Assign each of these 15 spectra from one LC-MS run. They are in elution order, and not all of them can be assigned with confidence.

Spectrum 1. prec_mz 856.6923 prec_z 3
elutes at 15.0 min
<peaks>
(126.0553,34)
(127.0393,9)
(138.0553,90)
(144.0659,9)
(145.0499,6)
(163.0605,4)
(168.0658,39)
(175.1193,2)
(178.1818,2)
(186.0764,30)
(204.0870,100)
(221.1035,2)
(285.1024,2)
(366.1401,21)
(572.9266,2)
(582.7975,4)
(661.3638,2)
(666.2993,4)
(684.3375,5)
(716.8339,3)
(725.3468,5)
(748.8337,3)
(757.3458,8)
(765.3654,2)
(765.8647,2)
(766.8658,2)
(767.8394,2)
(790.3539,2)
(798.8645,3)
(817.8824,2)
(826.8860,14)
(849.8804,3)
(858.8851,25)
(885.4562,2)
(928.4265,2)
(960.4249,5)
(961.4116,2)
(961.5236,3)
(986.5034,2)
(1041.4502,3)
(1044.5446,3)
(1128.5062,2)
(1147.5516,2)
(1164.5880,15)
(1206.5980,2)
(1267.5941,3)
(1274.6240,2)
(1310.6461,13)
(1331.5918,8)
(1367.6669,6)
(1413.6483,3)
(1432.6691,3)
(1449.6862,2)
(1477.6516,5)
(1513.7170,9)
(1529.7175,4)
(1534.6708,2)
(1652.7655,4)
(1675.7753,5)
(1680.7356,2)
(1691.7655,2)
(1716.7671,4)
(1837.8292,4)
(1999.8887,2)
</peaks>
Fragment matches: {"138.0553": "oxonium HexNAc fragment", "144.0659": "oxonium HexNAc fragment", "168.0658": "oxonium HexNAc-2H2O", "175.1193": "y1", "186.0764": "oxonium HexNAc-H2O", "204.0870": "oxonium HexNAc", "221.1035": "b2-CH4SO", "285.1024": "b2", "366.1401": "oxonium HexHexNAc", "572.9266": "Y1 3+", "661.3638": "y6", "757.3458": "Y0 2+", "858.8851": "Y1 2+", "885.4562": "y8", "960.4249": "Y2 2+", "986.5034": "y9", "1041.4502": "Y3 2+", "1716.7671": "Y1"}
Candidates:
1) HM[+15.9949]N[+1054.3700]ETSHTQGSLR (0.90)
Chemical formula: C99H162N24O53S

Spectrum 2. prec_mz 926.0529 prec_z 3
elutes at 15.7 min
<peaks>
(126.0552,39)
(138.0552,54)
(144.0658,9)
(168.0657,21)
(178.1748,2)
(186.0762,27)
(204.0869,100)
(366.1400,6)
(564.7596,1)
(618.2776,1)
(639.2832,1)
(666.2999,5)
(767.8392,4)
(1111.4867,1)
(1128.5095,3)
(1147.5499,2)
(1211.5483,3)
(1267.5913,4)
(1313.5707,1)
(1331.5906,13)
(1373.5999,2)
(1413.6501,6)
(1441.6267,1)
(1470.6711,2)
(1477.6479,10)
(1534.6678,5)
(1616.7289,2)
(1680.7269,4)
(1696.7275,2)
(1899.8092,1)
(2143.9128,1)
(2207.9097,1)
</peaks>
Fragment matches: nothing assigned
Candidates: unassigned

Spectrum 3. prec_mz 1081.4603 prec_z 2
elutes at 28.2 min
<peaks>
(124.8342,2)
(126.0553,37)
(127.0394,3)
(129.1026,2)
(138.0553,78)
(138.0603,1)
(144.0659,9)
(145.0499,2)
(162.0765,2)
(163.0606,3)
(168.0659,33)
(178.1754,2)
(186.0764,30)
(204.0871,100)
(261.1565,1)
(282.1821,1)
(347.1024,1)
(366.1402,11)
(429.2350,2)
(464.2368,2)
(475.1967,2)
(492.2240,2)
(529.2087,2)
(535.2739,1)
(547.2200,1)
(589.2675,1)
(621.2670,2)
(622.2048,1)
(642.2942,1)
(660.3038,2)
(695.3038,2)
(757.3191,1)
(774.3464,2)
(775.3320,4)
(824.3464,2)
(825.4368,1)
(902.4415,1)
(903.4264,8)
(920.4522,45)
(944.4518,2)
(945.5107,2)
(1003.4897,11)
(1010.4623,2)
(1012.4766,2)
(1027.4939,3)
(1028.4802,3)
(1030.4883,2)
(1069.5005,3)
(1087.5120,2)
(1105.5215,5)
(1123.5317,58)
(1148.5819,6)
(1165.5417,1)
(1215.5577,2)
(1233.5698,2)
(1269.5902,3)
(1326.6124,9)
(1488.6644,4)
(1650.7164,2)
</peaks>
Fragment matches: {"129.1026": "y1-H2O", "138.0553": "oxonium HexNAc fragment", "144.0659": "oxonium HexNAc fragment", "168.0659": "oxonium HexNAc-2H2O", "186.0764": "oxonium HexNAc-H2O", "204.0871": "oxonium HexNAc", "261.1565": "y2", "282.1821": "b3-H2O", "366.1402": "oxonium HexHexNAc", "429.2350": "b4", "475.1967": "y4-NH3", "492.2240": "y4", "589.2675": "b5", "621.2670": "y5", "642.2942": "b6-H2O", "660.3038": "b6", "757.3191": "b7-NH3", "774.3464": "b7", "920.4522": "Y0", "1123.5317": "Y1", "1269.5902": "Y1+Fuc", "1326.6124": "Y2", "1488.6644": "Y3", "1650.7164": "Y4"}
Candidates:
1) LSVEC[+57.0215]AN[+1241.4545]K (0.90)
Chemical formula: C85H144N14O48S
Taxon: Mus musculus

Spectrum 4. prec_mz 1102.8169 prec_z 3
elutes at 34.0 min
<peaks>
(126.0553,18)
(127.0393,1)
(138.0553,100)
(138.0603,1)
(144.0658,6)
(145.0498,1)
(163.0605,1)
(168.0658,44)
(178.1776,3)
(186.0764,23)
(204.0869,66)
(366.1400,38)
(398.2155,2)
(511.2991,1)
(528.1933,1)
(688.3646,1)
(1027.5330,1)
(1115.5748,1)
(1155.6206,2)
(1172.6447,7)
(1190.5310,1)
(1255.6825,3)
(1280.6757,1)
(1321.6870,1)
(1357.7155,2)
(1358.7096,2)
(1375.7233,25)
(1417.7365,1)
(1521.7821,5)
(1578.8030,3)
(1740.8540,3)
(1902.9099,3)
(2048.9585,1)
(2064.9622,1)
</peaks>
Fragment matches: {"138.0553": "oxonium HexNAc fragment", "144.0658": "oxonium HexNAc fragment", "168.0658": "oxonium HexNAc-2H2O", "186.0764": "oxonium HexNAc-H2O", "204.0869": "oxonium HexNAc", "366.1400": "oxonium HexHexNAc", "398.2155": "y3", "511.2991": "y4", "528.1933": "oxonium Hex2HexNAc", "688.3646": "Y1 2+", "1172.6447": "Y0", "1375.7233": "Y1", "1521.7821": "Y1+Fuc", "1578.8030": "Y2", "1740.8540": "Y3", "1902.9099": "Y4", "2064.9622": "Y5"}
Candidates:
1) LVN[+2133.7717]STFLHNK (0.90)
Chemical formula: C135H220N20O74

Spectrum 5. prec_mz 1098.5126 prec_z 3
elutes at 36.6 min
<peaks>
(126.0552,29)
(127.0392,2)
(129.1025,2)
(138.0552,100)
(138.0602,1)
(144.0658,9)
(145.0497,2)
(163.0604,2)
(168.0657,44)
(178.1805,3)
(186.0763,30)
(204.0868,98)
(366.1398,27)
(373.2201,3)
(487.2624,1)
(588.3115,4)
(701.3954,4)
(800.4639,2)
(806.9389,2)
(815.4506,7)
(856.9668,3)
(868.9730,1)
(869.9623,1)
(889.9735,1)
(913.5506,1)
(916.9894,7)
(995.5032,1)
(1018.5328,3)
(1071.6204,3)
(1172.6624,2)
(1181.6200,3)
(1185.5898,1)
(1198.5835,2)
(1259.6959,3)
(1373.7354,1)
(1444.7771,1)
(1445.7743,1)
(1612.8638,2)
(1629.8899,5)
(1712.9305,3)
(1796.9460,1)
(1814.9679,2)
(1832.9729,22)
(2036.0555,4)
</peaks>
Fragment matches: {"138.0552": "oxonium HexNAc fragment", "144.0658": "oxonium HexNAc fragment", "168.0657": "oxonium HexNAc-2H2O", "186.0763": "oxonium HexNAc-H2O", "204.0868": "oxonium HexNAc", "366.1398": "oxonium HexHexNAc", "373.2201": "y3", "487.2624": "y4", "588.3115": "y5", "701.3954": "y6", "800.4639": "y7", "815.4506": "Y0 2+", "913.5506": "y8", "916.9894": "Y1 2+", "1018.5328": "Y2 2+", "1071.6204": "y10", "1172.6624": "y11", "1259.6959": "y12", "1373.7354": "y13", "1444.7771": "y14", "1445.7743": "y14 M+1", "1629.8899": "Y0", "1832.9729": "Y1", "2036.0555": "Y2"}
Candidates:
1) GKANSTGTLVITNPTR, glycosylated (about 1664 Da of glycan, composition uncertain) (0.90)

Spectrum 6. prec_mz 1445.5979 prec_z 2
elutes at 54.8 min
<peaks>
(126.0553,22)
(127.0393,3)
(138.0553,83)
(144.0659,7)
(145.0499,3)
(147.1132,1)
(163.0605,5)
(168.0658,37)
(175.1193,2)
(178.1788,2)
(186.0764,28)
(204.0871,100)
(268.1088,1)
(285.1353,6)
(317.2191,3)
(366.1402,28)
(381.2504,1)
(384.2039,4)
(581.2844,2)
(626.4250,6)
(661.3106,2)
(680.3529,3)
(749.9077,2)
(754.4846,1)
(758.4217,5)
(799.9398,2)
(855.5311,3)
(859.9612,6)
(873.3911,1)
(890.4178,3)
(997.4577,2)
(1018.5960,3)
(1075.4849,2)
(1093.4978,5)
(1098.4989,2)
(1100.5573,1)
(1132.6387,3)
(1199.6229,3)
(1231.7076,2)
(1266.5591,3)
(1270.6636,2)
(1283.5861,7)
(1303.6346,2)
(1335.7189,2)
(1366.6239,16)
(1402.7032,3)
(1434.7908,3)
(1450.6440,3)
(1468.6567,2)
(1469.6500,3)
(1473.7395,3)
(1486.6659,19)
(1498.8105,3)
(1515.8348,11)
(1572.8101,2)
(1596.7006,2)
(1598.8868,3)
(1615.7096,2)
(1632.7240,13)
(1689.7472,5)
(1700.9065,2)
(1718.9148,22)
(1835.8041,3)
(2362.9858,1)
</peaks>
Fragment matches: {"138.0553": "oxonium HexNAc fragment", "144.0659": "oxonium HexNAc fragment", "168.0658": "oxonium HexNAc-2H2O", "175.1193": "y1", "186.0764": "oxonium HexNAc-H2O", "204.0871": "oxonium HexNAc", "366.1402": "oxonium HexHexNAc", "581.2844": "y4", "680.3529": "y5", "997.4577": "y8", "1098.4989": "y9", "1283.5861": "Y0", "1486.6659": "Y1", "1632.7240": "Y1+Fuc", "1689.7472": "Y2", "1835.8041": "Y2+Fuc"}
Candidates:
1) N[+1606.5867]ATGMEVGWYR (0.90)
Chemical formula: C118H184N20O61S

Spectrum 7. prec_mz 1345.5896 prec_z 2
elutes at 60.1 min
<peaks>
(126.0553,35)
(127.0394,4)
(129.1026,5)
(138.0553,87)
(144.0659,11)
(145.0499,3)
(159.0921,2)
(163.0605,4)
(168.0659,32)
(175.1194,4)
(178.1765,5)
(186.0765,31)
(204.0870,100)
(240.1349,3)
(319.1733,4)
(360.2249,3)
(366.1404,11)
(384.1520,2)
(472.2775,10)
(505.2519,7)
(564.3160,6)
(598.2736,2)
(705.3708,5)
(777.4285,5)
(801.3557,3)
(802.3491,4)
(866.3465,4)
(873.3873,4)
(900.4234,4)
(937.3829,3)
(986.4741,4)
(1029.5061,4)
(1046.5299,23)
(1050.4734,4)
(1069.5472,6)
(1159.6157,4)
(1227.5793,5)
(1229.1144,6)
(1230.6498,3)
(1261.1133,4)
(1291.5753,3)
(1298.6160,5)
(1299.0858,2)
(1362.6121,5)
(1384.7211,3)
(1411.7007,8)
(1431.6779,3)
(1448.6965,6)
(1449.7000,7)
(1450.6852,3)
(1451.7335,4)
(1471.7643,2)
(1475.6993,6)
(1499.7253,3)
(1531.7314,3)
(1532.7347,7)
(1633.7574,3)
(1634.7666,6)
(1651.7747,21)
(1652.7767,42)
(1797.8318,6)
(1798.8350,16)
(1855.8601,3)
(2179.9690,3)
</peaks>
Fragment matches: {"138.0553": "oxonium HexNAc fragment", "144.0659": "oxonium HexNAc fragment", "159.0921": "imm(W)", "168.0659": "oxonium HexNAc-2H2O", "175.1194": "y1", "186.0765": "oxonium HexNAc-H2O", "204.0870": "oxonium HexNAc", "319.1733": "y3", "366.1404": "oxonium HexHexNAc", "505.2519": "y4", "705.3708": "y6", "1448.6965": "Y0", "1449.7000": "Y0 M+1", "1651.7747": "Y1", "1797.8318": "Y1+Fuc"}
Candidates:
1) ETWNNVTVWGSR plus an N-glycan near 1241 Da; its composition is open (0.90)

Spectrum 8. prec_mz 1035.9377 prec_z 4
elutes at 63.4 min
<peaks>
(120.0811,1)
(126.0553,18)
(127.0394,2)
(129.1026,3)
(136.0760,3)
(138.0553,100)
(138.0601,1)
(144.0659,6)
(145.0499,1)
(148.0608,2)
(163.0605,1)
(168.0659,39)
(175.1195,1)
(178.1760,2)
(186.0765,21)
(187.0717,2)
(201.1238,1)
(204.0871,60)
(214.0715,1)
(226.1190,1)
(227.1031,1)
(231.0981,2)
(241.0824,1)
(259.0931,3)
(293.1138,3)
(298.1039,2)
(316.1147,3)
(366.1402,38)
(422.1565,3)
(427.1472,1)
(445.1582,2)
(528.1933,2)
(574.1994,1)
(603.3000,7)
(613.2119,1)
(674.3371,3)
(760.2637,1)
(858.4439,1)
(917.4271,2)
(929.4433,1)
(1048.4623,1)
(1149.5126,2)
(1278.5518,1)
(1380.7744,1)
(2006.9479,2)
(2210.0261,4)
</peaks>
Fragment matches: {"129.1026": "y1-H2O", "138.0553": "oxonium HexNAc fragment", "144.0659": "oxonium HexNAc fragment", "168.0659": "oxonium HexNAc-2H2O", "186.0765": "oxonium HexNAc-H2O", "201.1238": "internal IS", "204.0871": "oxonium HexNAc", "227.1031": "internal PE", "231.0981": "internal ET", "241.0824": "internal EE-H2O", "259.0931": "internal EE", "366.1402": "oxonium HexHexNAc", "528.1933": "oxonium Hex2HexNAc", "603.3000": "y5", "674.3371": "y6", "858.4439": "b8", "917.4271": "y8", "1048.4623": "y9", "1149.5126": "y10", "1278.5518": "y11", "2006.9479": "Y0", "2210.0261": "Y1"}
Candidates:
1) AVISMLNETMNEAPEETK, glycosylated (about 2134 Da of glycan, composition uncertain) (0.90)

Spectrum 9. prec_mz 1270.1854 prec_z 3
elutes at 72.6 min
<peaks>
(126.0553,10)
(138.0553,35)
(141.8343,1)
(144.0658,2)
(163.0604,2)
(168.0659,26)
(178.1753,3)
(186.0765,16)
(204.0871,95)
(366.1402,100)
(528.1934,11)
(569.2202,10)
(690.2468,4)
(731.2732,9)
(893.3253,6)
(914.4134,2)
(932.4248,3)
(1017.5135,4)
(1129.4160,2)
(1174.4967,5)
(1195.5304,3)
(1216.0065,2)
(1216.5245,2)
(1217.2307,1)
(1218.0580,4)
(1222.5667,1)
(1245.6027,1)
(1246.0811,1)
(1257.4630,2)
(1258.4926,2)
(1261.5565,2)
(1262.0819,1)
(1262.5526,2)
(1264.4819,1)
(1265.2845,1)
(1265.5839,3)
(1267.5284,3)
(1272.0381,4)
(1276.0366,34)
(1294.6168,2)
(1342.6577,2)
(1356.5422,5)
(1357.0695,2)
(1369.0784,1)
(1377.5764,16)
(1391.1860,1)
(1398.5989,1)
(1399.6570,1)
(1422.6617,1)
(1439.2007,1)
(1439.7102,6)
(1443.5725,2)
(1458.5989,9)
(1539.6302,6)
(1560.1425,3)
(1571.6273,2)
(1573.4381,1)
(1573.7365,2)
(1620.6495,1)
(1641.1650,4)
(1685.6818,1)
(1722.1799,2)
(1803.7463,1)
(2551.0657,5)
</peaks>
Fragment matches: {"138.0553": "oxonium HexNAc fragment", "144.0658": "oxonium HexNAc fragment", "168.0659": "oxonium HexNAc-2H2O", "186.0765": "oxonium HexNAc-H2O", "204.0871": "oxonium HexNAc", "366.1402": "oxonium HexHexNAc", "528.1934": "oxonium Hex2HexNAc", "1129.4160": "b9", "1257.4630": "b10", "1356.5422": "b11", "1357.0695": "Y1+Fuc 2+", "1443.5725": "b12", "1458.5989": "Y2+Fuc 2+", "1571.6273": "b14", "1573.7365": "y15-CH4SO", "1685.6818": "b15"}
Candidates:
1) DEGDYFC[+57.0215]ELQVSGANPM[+15.9949]SSNK plus an N-glycan near 1445 Da; its composition is open (0.90)

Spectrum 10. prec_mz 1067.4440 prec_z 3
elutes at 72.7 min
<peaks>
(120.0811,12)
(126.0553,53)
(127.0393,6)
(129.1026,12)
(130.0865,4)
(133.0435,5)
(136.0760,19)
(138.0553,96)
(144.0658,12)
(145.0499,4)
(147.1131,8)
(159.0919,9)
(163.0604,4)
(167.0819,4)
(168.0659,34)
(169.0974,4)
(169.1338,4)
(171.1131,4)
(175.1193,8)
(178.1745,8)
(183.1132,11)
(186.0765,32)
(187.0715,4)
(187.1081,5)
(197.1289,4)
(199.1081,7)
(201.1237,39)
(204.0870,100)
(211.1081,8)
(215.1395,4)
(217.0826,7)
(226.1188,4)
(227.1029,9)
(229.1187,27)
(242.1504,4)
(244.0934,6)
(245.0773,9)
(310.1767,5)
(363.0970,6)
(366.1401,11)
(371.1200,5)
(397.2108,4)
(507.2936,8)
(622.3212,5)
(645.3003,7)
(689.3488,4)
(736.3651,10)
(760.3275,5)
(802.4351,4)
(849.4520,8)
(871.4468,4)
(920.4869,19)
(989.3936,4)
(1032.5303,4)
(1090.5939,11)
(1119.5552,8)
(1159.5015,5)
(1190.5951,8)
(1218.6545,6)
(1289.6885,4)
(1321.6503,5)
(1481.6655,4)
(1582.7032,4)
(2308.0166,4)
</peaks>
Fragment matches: nothing assigned
Candidates: unassigned

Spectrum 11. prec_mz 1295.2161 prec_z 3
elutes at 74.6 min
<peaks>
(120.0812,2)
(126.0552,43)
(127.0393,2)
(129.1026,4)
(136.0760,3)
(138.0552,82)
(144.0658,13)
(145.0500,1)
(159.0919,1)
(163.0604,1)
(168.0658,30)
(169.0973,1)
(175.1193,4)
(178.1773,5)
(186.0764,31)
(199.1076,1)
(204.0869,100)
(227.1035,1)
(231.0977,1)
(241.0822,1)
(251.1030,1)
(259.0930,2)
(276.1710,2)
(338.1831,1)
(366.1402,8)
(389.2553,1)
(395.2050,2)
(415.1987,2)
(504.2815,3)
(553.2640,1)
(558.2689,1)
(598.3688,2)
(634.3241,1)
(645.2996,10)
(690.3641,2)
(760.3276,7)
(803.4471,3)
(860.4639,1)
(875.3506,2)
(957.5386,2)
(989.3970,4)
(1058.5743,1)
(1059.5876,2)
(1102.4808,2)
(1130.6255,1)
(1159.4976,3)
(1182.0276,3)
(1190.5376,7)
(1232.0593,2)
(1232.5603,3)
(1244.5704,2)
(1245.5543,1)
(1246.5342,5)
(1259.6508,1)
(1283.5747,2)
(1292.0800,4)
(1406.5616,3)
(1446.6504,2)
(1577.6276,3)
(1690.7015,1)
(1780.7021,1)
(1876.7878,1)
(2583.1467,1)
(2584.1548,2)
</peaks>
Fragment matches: {"120.0812": "imm(F)", "136.0760": "imm(Y)", "138.0552": "oxonium HexNAc fragment", "144.0658": "oxonium HexNAc fragment", "159.0919": "imm(W)", "168.0658": "oxonium HexNAc-2H2O", "175.1193": "y1", "186.0764": "oxonium HexNAc-H2O", "204.0869": "oxonium HexNAc", "251.1030": "internal SY", "276.1710": "b2", "338.1831": "y2", "366.1402": "oxonium HexHexNAc", "389.2553": "b3", "395.2050": "y3", "415.1987": "internal LDW", "504.2815": "b4", "558.2689": "y4", "645.2996": "y5", "690.3641": "b5", "760.3276": "y6", "803.4471": "b6", "860.4639": "b7", "875.3506": "y7", "989.3970": "y8", "1102.4808": "y9", "1159.4976": "y10", "1190.5376": "Y0 2+", "1246.5342": "y11", "1292.0800": "Y1 2+", "1406.5616": "y12", "1577.6276": "y14", "1690.7015": "y15", "1876.7878": "y16", "2583.1467": "Y1", "2584.1548": "Y1 M+1"}
Candidates:
1) FKLDWLGN[+1501.5553]C[+57.0215]SGLNDDSYGYR selected as M+2 (0.90)
Chemical formula: C163H245N33O74S
Taxon: Mus musculus

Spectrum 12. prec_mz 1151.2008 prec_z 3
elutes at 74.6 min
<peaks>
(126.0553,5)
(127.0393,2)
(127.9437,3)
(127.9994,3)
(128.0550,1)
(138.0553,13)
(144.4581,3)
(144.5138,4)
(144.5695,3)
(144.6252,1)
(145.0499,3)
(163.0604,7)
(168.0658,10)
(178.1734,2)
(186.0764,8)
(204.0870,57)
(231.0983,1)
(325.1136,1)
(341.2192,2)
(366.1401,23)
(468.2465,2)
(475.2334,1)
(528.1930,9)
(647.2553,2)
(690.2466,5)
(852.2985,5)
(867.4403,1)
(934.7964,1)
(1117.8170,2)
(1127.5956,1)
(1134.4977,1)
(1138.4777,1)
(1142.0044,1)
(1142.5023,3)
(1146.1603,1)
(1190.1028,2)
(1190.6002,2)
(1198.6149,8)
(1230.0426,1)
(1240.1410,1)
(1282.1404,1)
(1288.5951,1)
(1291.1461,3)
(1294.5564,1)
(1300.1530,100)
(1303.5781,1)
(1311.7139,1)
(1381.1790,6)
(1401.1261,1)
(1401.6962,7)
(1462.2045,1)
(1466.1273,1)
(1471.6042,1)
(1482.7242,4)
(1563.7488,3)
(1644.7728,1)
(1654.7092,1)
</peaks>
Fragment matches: {"138.0553": "oxonium HexNAc fragment", "168.0658": "oxonium HexNAc-2H2O", "186.0764": "oxonium HexNAc-H2O", "204.0870": "oxonium HexNAc", "366.1401": "oxonium HexHexNAc", "468.2465": "y4", "528.1930": "oxonium Hex2HexNAc", "934.7964": "Y2 3+", "1127.5956": "b9", "1198.6149": "b10", "1300.1530": "Y1 2+", "1311.7139": "b11", "1401.6962": "Y2 2+", "1482.7242": "Y3 2+", "1563.7488": "Y4 2+", "1644.7728": "Y5 2+"}
Candidates:
1) YIITWDHVVALSN[+1054.3700]ESTVTGYK selected as M+1 (0.90)
Chemical formula: C150H232N28O64

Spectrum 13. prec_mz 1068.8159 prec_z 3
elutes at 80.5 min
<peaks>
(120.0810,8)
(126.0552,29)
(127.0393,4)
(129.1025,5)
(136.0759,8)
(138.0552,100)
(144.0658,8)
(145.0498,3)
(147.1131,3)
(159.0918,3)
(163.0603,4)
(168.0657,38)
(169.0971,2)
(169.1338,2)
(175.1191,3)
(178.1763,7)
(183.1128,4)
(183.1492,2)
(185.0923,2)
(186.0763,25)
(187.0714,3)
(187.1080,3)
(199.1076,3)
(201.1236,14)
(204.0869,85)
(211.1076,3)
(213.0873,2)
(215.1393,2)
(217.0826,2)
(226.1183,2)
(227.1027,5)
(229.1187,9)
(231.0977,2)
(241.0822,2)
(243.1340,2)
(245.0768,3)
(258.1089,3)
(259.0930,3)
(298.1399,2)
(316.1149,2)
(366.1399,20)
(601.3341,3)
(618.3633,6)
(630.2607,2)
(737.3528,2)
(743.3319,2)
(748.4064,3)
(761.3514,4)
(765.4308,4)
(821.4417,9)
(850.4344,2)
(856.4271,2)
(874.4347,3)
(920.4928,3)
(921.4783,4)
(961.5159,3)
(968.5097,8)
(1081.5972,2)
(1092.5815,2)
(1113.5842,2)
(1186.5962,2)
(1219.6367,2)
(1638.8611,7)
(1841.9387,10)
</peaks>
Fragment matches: {"120.0810": "imm(F)", "129.1025": "y1-H2O", "138.0552": "oxonium HexNAc fragment", "144.0658": "oxonium HexNAc fragment", "147.1131": "y1", "168.0657": "oxonium HexNAc-2H2O", "186.0763": "oxonium HexNAc-H2O", "204.0869": "oxonium HexNAc", "217.0826": "internal ES", "258.1089": "internal QE", "366.1399": "oxonium HexHexNAc", "601.3341": "y5-NH3", "618.3633": "y5", "630.2607": "b6-H2O", "748.4064": "y6-NH3", "761.3514": "b7", "765.4308": "y6", "856.4271": "b8-H2O", "874.4347": "b8", "921.4783": "Y1 2+", "1638.8611": "Y0", "1841.9387": "Y1"}
Candidates:
1) MTQESALIFPFLNK, glycosylated (about 1566 Da of glycan, composition uncertain) (0.90)

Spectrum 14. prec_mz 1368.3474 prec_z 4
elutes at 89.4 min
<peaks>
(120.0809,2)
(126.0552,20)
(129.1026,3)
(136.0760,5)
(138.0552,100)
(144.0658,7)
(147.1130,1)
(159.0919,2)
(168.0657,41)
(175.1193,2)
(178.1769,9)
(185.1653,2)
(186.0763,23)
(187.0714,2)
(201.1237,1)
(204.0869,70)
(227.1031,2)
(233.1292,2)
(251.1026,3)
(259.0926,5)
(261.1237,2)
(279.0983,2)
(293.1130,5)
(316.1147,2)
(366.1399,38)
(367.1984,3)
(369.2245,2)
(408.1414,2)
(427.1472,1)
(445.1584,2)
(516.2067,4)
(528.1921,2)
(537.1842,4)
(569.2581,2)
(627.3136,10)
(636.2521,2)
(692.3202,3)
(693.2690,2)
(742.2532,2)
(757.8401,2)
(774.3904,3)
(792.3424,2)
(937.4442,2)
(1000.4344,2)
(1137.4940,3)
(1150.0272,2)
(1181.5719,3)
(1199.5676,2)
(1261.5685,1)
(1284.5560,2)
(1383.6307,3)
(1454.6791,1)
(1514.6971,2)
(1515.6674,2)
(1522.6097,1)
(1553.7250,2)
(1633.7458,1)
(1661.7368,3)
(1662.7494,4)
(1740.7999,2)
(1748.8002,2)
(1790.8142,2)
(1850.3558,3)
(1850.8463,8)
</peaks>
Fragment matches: {"120.0809": "imm(F)", "129.1026": "y1-H2O", "136.0760": "imm(Y)", "138.0552": "oxonium HexNAc fragment", "144.0658": "oxonium HexNAc fragment", "147.1130": "y1", "168.0657": "oxonium HexNAc-2H2O", "186.0763": "oxonium HexNAc-H2O", "187.0714": "internal DA", "201.1237": "internal SI", "204.0869": "oxonium HexNAc", "233.1292": "internal PY-CO", "261.1237": "internal PY", "316.1147": "internal EDA", "366.1399": "oxonium HexHexNAc", "367.1984": "y3", "445.1584": "internal EDAE", "516.2067": "b4", "528.1921": "oxonium Hex2HexNAc", "627.3136": "y5", "692.3202": "b12 2+", "757.8401": "b13 2+", "774.3904": "y6", "937.4442": "y7", "1000.4344": "b9", "1137.4940": "b10", "1181.5719": "y9", "1284.5560": "b11", "1383.6307": "b12", "1553.7250": "y13", "1633.7458": "a14", "1661.7368": "b14", "1662.7494": "b14 M+1", "1740.7999": "b15-H2O", "1748.8002": "Y0 2+", "1850.3558": "Y1 2+", "1850.8463": "Y1 2+ M+1"}
Candidates:
1) RDEDAENLGHFVMFPANGSIDLMYFPYYGK plus an N-glycan near 1972 Da; its composition is open, taking the precursor as the M+2 isotope peak (0.90)

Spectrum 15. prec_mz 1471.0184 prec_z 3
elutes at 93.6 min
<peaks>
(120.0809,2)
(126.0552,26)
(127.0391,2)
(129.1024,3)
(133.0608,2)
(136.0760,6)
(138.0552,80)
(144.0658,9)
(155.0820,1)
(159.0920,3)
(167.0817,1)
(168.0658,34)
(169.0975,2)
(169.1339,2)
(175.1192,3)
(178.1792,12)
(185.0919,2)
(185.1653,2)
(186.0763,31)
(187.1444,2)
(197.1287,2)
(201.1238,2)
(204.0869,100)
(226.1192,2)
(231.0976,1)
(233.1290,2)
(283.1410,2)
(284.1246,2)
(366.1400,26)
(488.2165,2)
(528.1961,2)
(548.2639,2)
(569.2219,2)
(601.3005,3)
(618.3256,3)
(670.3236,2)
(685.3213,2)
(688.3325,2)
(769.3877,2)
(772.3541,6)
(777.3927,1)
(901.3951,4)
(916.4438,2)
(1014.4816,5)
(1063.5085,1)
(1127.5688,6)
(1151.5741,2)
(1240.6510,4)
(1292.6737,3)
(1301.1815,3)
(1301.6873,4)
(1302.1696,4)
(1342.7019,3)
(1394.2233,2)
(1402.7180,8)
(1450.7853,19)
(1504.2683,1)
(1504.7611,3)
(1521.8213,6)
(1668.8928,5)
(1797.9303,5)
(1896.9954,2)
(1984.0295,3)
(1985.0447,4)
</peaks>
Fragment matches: {"120.0809": "imm(F)", "138.0552": "oxonium HexNAc fragment", "144.0658": "oxonium HexNAc fragment", "155.0820": "b2-H2O", "168.0658": "oxonium HexNAc-2H2O", "169.0975": "internal AP", "175.1192": "y1", "186.0763": "oxonium HexNAc-H2O", "201.1238": "internal LS", "204.0869": "oxonium HexNAc", "226.1192": "b3-H2O", "366.1400": "oxonium HexHexNAc", "488.2165": "b5-NH3", "528.1961": "oxonium Hex2HexNAc", "548.2639": "y5", "601.3005": "b6-NH3", "618.3256": "b6", "685.3213": "y6", "688.3325": "b7-NH3", "772.3541": "y7", "901.3951": "y8", "916.4438": "b9-NH3", "1014.4816": "y9", "1063.5085": "b10-NH3", "1127.5688": "y10", "1151.5741": "b11", "1240.6510": "y11", "1301.1815": "Y0 2+", "1301.6873": "Y0 2+ M+1", "1402.7180": "Y1 2+", "1450.7853": "y13", "1504.2683": "Y2 2+", "1504.7611": "Y2 2+ M+1", "1521.8213": "y14", "1668.8928": "y15", "1797.9303": "y16", "1896.9954": "y17", "1984.0295": "y18", "1985.0447": "y18 M+1"}
Candidates:
1) ATAFNLSVEFAPIILLESHC[+57.0215]AAAR with an N-glycan of about 1810 Da, composition not settled (0.90)

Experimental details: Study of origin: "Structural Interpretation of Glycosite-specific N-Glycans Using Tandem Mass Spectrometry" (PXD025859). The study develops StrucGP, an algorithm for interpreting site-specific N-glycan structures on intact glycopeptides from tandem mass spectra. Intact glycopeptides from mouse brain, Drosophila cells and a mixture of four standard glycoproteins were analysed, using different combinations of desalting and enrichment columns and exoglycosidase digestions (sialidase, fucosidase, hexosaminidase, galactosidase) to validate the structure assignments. The sample: organism: Mus musculus; material: brain; treatment: sialidase. Proteins were digested with trypsin. Acquired on Orbitrap Fusion Lumos with HCD.